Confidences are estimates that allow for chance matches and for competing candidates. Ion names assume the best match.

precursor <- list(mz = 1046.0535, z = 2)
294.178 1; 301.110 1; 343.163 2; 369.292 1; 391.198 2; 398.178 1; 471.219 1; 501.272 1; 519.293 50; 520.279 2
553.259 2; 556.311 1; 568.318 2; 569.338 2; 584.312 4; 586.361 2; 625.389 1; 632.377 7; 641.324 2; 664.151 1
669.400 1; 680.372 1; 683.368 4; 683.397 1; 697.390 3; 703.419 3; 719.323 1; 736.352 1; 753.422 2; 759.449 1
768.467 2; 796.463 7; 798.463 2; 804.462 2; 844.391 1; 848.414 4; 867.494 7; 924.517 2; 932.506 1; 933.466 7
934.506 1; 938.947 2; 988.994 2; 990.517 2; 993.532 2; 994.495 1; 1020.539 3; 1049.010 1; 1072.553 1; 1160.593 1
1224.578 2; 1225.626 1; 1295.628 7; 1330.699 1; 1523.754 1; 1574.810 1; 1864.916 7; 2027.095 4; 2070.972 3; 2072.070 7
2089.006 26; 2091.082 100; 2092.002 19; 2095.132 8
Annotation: [(294.178, "y2 +FK"), (519.293, "y5 +PGA"), (632.377, "y6 +L"), (703.419, "y7 +A"), (804.462, "y8 +T"), (1020.539, "y10 +SE"), (1295.628, "y13 +AGM[Oxidation]"), (1864.916, "y18"), (697.390, "b6"), (796.463, "b7 +V"), (867.494, "b8 +A"), (924.517, "b9 +G"), (1160.593, "y12-CH4SO"), (1330.699, "y14-CH4SO"), (768.467, "a7"), (2091.082, "precursor"), (343.163, "internal GLD[Carbamidomethyl]"), (471.219, "internal GLD[Carbamidomethyl]Q")]
Sequence: IIGLD[Carbamidomethyl]QVAGM[Oxidation]SETALPGAFK [40%]; alternatively [Carbamidomethyl]-IIGLDQVAGM[Oxidation]SETALPGAFK [35%]

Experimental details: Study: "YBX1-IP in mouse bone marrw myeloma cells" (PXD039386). The sample originates from Mus musculus. Cell lysis, YBX1 immunoprecipitation, SDS-PAGE, in-gel reduction (DTT), alkylation (iodoacetamide) and trypsin digestion, peptide extraction with acetonitrile/formic acid; LC-MS/MS on Q Exactive HF. Sample conditions: material: bone marrow myeloma cells; treatment: immunoprecipitation with anti-YBX1 antibody; extract: YBX1 immunoprecipitate, in-gel trypsin digest. Proteins were proteolysed with trypsin. Instrument: Q Exactive HF (fragmentation by CID).